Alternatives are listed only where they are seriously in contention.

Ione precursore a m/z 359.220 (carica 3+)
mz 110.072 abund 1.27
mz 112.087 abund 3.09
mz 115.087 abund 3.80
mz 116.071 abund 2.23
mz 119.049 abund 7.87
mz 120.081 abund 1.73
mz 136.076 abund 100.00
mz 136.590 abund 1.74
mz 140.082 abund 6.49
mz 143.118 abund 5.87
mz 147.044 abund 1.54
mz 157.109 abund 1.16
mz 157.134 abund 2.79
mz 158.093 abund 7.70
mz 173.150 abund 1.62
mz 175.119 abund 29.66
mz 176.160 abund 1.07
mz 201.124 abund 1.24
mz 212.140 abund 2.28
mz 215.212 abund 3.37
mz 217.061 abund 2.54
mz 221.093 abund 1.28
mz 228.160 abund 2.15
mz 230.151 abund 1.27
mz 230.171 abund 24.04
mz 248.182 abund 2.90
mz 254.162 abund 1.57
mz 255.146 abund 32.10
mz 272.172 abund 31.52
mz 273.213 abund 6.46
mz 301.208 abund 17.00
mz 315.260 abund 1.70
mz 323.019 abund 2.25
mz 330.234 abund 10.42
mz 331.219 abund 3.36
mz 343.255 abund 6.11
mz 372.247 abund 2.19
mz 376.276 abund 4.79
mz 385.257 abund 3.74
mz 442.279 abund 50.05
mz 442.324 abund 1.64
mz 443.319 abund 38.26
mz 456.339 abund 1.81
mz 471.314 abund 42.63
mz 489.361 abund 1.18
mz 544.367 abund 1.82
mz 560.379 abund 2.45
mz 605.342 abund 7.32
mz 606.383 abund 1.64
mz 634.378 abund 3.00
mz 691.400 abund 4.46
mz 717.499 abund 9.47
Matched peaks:
y1: 175.119
y2: 272.172
y2^2: 136.590
y3: 385.257
y4: 442.279
y5: 605.342
b1: 301.208
b3: 471.314
b4: 634.378
b5: 691.400
y1-H2O: 157.109
y1-NH3: 158.093
y2-H2O: 254.162
y2-NH3: 255.146
a1: 273.213
a2: 330.234
a3: 443.319
a4: 606.383
int(YG): 221.093
immonium R-NH3: 112.087
immonium Y: 136.076
intact tag: 230.171
First choice: [+229.1629]-AGLYGLPR (98%)
Formula: C47[13C]4H83N12[15N]O12
Theoretical neutral mass: 1074.6389 Da
Intensity explained: 82%
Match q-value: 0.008
Protein's organism: Homo sapiens
Neutral mass: 1074.638 Da
Residues whose order the peaks leave open: G2-L3

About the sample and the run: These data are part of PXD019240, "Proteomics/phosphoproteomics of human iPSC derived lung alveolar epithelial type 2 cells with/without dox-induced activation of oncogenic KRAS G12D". The sample material stems from Homo sapiens. The digestion used trypsin. Measured on Q Exactive HF-X. Charge deconvolution was applied to those fragments whose charge was readable.